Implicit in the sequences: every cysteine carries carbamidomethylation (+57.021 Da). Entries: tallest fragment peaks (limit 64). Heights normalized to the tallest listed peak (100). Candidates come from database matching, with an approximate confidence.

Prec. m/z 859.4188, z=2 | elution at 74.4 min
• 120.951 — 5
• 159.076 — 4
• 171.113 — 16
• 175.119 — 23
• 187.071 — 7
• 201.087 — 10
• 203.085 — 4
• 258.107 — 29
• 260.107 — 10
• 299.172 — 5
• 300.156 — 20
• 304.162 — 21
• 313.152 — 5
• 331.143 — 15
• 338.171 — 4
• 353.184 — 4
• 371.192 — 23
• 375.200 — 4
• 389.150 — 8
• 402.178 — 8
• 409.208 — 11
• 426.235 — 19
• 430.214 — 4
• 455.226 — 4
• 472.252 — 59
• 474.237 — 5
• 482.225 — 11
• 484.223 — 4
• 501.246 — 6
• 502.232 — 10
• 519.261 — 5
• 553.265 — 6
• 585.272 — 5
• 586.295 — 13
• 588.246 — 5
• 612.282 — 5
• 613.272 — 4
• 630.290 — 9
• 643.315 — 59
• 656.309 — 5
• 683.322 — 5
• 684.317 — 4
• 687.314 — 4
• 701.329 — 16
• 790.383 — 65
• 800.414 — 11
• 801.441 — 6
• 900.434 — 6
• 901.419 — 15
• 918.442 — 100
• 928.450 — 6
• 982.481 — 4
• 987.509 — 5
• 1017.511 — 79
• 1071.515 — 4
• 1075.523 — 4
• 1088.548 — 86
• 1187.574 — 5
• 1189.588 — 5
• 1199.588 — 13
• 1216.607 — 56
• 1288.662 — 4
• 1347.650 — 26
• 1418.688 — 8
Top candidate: LGEAMQAVQFGNPAER (confidence 0.99)
Monoisotopic mass: 1716.8254 Da; Share of listed intensity explained: 86%; Observed mass: 1716.823 Da; Order taken from the database: L1-G2
Ions assigned: 175.119 [y1+], 304.162 [y2+], 375.200 [y3+], 472.252 [y4+], 586.295 [y5+], 643.315 [y6+], 790.383 [y7+], 918.442 [y8+], 1017.511 [y9+], 1088.548 [y10+], 1216.607 [y11+], 1347.650 [y12+], 1418.688 [y13+], 171.113 [b2+], 300.156 [b3+], 371.192 [b4+], 502.232 [b5+], 630.290 [b6+], 701.329 [b7+], 928.450 [b9+], 1075.523 [b10+], 455.226 [y4-NH3+], 900.434 [y8-H2O+], 901.419 [y8-NH3+], 1071.515 [y10-NH3+], 1199.588 [y11-NH3+], 353.184 [b4-H2O+], 484.223 [b5-H2O+], 612.282 [b6-H2O+], 683.322 [b7-H2O+], 474.237 [a5+], 159.076 [int(GE-CO)], 187.071 [int(GE)], 201.087 [int(EA)], 203.085 [int(AM)], 258.107 [int(GEA)], 260.107 [int(MQ)], 299.172 [int(QAV)], 331.143 [int(AMQ)], 389.150 [int(GEAM)], 402.178 [int(AMQA)], 430.214 [int(MQAV)]

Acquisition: organism=Escherichia coli. The peptides come from proteins digested with trypsin. How were the spectra acquired? On Q Exactive Plus, using HCD.